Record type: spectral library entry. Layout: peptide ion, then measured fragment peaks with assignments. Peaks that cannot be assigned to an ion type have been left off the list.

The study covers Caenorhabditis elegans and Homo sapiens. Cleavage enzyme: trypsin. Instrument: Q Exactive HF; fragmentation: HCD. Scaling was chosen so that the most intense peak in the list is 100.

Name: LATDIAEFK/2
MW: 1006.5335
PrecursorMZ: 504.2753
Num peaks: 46
74.061 4 Imm-T
84.045 4 Imm-E-18
84.082 7 Imm-K-17
86.097 100 Imm-L/I
88.040 2 Imm-D
102.056 5 Imm-E
120.081 11 Imm-F
129.102 11 y1-18
130.087 6 y1-17
145.097 1 AT-28 internal
147.113 13 y1
155.081 2 AT-18 internal
157.134 45 a2
173.093 3 AT internal
185.129 25 b2
189.087 3 TD-28 internal
199.072 3 TD-18 internal
201.087 6 AE internal
201.123 9 DI-28 internal
217.082 6 TD internal
229.119 4 DI internal
270.108 2 ATD-18 internal
276.170 2 y2-18
286.180 1 b3
288.119 3 ATD internal
294.181 23 y2
300.156 2 DIA internal
312.156 2 TDI-18 internal
314.171 4 IAE internal
330.166 6 TDI internal
348.158 2 AEF internal
373.208 1 a4
383.193 3 b4-18
401.205 6 b4
405.214 7 y3-18
423.226 5 y3
429.200 2 DIAE internal
438.726 4 y8-18^2
494.261 12 y4
495.271 2 precursor-18^2
607.349 9 y5
722.377 6 y6
805.411 1 y7-18
823.422 15 y7
876.447 3 y8-18
894.462 8 y8
Chance of being right: 99%

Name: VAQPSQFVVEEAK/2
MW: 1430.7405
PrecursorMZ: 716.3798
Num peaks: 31
101.071 90 Imm-Q
102.056 10 Imm-E
120.081 100 Imm-F
129.103 34 y1-18
130.087 21 y1-17
143.118 32 a2
147.113 37 y1
171.113 44 b2
200.140 5 y2-18
201.123 13 y2-17
218.150 16 y2
271.176 4 a3
295.139 11 QPS-18 internal
299.172 23 b3
313.151 15 QPS internal
329.183 8 y3-18
347.195 5 y3
458.226 5 y4-18
460.219 16 PSQF internal
476.235 14 y4
559.288 15 PSQFV internal
567.295 9 y10^2
575.307 23 y5
622.320 14 y11-18^2
658.355 5 PSQFVV internal
674.378 14 y6
821.448 17 y7
949.503 5 y8
1036.533 9 y9
1133.585 39 y10
1244.606 4 y11-17
Chance of being right: 99%

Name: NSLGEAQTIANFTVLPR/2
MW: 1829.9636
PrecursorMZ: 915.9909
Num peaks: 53
159.077 9 GE-28 internal
171.113 15 LG internal
173.092 7 EA-28 internal
173.129 15 SL-28 internal
174.087 22 a2
175.119 47 y1
183.149 13 LP-28 internal
184.072 18 b2-18
185.165 11 VL-28 internal
187.071 22 GE internal
187.145 12 TI-28 internal
197.130 14 TI-18 internal
200.104 15 AQ internal
201.087 11 EA internal
201.123 22 SL internal
202.082 60 b2
211.144 9 LP internal
213.160 8 VL internal
215.139 17 TI internal
240.134 9 SLG-18 internal
255.146 13 y2-17
258.109 18 GEA internal
258.145 15 SLG internal
272.172 85 y2
287.173 8 a3
297.156 33 b3-18
298.140 15 b3-17
300.156 18 LGE internal
315.167 49 b3
355.163 9 b4-17
371.193 14 LGEA internal
372.187 21 b4
385.256 60 y3
483.219 9 b5-18
484.207 8 b5-17
484.329 12 y4
501.226 13 b5
554.264 8 b6-18
555.248 8 b6-17
585.374 26 y5
732.447 20 y6
783.371 11 b8-18
846.487 38 y7
1030.608 63 y9
1131.656 100 y10
1241.695 10 y11-18
1242.693 14 y11-17
1259.712 76 y11
1313.714 8 y12-17
1330.750 84 y12
1459.794 20 y13
1499.786 8 y14-17
1516.814 77 y14
Chance of being right: 99%

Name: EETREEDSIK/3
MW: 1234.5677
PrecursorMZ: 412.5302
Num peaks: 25
86.097 60 Imm-L/I
101.108 5 Imm-K
102.056 61 a1
112.087 15 Imm-R-17
129.103 73 y1-18
130.086 61 y1-17
130.104 5 y1-18+i
147.113 100 y1
231.097 9 a2
241.083 25 b2-18
260.197 13 y2
347.229 19 y3
387.198 8 ETR internal
429.719 9 y7-18^2
438.726 14 y7^2
462.257 20 y4
480.240 13 y8-18^2
489.251 20 y8^2
498.232 25 b4-18
516.241 4 b4
530.223 5 REED internal
553.770 5 y9^2
627.273 12 b5-18
702.334 6 y6-18
756.316 4 b6-18
Chance of being right: 99%